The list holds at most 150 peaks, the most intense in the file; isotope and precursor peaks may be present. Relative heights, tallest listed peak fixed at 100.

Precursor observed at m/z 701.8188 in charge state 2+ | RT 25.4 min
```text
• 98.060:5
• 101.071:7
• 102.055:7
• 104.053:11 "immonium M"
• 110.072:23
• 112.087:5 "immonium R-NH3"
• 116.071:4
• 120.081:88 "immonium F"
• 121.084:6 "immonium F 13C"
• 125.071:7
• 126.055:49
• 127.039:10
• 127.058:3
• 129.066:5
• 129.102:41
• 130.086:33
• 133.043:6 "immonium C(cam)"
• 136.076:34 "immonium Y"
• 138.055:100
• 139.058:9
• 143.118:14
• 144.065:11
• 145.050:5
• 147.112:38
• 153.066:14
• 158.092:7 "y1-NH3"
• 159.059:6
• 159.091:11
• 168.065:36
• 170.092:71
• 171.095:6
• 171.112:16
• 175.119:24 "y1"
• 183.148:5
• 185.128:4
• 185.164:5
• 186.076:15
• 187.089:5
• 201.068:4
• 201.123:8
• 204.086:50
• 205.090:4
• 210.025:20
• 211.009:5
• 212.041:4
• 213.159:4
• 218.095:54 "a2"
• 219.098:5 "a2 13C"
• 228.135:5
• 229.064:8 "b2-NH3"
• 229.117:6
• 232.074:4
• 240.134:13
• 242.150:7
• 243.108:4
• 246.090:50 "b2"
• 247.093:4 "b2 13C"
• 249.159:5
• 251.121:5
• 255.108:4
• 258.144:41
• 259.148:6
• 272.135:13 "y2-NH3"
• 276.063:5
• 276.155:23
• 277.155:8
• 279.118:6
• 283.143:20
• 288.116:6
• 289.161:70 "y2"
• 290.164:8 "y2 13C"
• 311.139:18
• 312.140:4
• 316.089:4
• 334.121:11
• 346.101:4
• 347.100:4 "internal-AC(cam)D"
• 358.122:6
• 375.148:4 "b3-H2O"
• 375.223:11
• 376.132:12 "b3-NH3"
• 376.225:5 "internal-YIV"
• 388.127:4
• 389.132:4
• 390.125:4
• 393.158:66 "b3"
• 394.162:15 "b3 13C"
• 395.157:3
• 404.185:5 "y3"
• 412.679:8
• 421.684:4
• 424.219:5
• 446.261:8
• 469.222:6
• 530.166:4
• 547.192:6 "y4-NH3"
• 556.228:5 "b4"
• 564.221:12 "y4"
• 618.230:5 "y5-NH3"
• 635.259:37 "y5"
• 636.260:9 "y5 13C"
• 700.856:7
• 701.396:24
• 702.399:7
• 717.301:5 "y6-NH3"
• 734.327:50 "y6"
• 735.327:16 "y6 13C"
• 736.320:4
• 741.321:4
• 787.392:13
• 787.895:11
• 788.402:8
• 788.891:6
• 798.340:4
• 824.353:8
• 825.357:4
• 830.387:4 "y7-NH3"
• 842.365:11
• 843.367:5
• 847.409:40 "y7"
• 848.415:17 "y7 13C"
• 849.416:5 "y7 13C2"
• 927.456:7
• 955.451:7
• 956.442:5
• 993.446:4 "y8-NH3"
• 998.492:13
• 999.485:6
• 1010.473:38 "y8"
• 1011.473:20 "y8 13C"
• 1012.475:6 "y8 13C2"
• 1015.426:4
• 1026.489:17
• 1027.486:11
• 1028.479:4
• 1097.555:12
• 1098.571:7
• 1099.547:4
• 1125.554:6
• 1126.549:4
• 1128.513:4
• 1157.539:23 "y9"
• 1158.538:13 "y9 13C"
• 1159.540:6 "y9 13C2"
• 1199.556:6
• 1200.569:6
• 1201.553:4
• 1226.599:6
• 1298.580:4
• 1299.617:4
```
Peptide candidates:
1) NMFYIVAC(cam)DNR (very strong)
Modified residues: carbamidomethylation on C8; Theoretical neutral mass: 1401.6169 Da; Precursor error: +4.3 ppm; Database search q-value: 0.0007; Taxon: Homo sapiens; Stretches of unproven order: N1-M2

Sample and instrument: organism=Homo sapiens. Formulations dissolved in 50 mM TEAB, reduced with DTT, alkylated with iodoacetamide, trypsin-digested overnight; LC-MS/MS on a Q Exactive. Protease: trypsin. Spectra were recorded on Q Exactive using HCD fragmentation.